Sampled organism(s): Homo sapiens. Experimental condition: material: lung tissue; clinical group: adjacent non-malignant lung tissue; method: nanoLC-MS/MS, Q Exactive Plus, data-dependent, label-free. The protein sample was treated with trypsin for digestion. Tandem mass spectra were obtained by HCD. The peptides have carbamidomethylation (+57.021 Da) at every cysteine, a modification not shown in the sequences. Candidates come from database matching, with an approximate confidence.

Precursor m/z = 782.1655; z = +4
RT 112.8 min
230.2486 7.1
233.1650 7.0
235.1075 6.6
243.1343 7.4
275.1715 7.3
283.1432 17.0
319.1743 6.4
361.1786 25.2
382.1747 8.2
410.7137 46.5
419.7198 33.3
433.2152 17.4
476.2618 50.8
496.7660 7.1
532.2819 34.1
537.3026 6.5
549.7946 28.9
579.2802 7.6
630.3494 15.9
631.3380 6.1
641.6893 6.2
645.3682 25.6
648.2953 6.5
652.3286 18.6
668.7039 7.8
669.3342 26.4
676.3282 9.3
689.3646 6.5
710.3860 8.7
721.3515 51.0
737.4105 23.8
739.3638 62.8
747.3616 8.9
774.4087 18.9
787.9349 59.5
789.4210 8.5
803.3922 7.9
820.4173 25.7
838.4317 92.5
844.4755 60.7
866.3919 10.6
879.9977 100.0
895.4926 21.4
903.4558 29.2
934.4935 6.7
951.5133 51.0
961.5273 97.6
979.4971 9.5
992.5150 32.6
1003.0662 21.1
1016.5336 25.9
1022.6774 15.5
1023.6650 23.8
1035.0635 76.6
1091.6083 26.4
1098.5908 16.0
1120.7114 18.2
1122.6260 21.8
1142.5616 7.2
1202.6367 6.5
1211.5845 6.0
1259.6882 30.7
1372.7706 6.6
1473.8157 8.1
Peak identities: 275.1715 is y3 | 669.3342 is y6 | 895.4926 is y8 | 1122.6260 is y10 | 1259.6882 is y11 | 630.3494 is y11²⁺ | 1372.7706 is y12 | 1473.8157 is y13 | 737.4105 is y13²⁺ | 787.9349 is y14²⁺ | 844.4755 is y15²⁺ | 879.9977 is y16²⁺ | 961.5273 is y17²⁺ | 1035.0635 is y18²⁺ | 1091.6083 is y19²⁺ | 382.1747 is internal-FYA
Likeliest peptide: [Acetyl]-M[Oxidation]LGSPVDSVLFYAITTLHNLLLHQEGAK - secure
Mods: acetylation on the N-terminus and oxidation on M1; Elemental formula: C142H225N35O42S; Theoretical neutral mass: 3124.6267 Da; Cleavages seen: 13 of 27; Organism: Homo sapiens; Precursor neutral mass: 3124.633 Da